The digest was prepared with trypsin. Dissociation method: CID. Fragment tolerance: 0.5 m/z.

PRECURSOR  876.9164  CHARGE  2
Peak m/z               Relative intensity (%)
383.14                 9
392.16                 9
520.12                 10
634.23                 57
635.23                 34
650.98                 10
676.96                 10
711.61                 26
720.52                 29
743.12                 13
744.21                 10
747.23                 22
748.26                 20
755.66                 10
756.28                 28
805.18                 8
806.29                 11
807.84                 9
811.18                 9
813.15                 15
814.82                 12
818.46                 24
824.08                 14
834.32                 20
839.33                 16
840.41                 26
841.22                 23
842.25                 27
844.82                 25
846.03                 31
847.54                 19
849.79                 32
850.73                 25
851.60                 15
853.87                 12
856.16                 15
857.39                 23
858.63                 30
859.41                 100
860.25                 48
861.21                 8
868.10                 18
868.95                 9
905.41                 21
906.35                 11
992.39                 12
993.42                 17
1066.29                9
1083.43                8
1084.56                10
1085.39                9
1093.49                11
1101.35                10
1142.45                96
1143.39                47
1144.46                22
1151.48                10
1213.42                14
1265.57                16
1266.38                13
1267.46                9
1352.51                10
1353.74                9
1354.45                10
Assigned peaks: 392.16: y4, 520.12: y5, 634.23: y6, 747.23: y7, 818.46: y8, 905.41: y9, 992.39: y10, 1093.49: y11, 1265.57: y13, 1352.51: y14, 676.96: y14 2+, 720.52: y15 2+, 383.14: b4-H2O, 743.12: b8-H2O, 868.10: p-H2O 2+, 906.35: y9 iso1, 1266.38: y13 iso1
Putative peptide: ELASSN[+0.9840]GTSSAINQSSAK 90%
Precursor error: +0.5 ppm; Share of listed intensity explained: 23%; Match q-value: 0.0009; Residues the ladder does not order: E1-A3, N6-G7, S15-K18